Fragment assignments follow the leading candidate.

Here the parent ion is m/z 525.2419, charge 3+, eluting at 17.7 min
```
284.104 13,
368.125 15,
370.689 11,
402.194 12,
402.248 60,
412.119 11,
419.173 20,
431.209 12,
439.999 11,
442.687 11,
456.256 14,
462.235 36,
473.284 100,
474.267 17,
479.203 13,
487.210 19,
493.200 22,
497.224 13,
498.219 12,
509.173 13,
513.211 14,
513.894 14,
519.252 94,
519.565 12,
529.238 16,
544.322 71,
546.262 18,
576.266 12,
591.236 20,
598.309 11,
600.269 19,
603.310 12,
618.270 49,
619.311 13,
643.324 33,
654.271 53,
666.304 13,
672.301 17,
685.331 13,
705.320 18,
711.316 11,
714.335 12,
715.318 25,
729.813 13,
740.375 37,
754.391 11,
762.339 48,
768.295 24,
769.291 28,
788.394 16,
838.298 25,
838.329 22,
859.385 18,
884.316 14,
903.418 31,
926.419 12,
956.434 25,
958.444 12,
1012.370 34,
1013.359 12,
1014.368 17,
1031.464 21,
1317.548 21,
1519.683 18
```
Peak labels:
y4	462.235
y5	519.252
y7	705.320
y8	762.339
y9	859.385
y10	956.434
y13++	672.301
b5	618.270
b6	715.318
b9	926.419
b5-H2O	600.269
precursor-NH3+++	519.565
Putative IDs:
1. MVYHSPPGGEGASER (confidence 0.99)
Molecular formula: C66H100N20O23S; Calculated monoisotopic mass: 1572.6991 Da; Precursor mass error: +3.0 ppm; Intensity explained: 26%; From protein: Ankyrin-3 (ANK3, Q12955)

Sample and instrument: Sample organism: Homo sapiens. Digestion of the proteins employed trypsin. For these measurements the instrument was timsTOF Pro.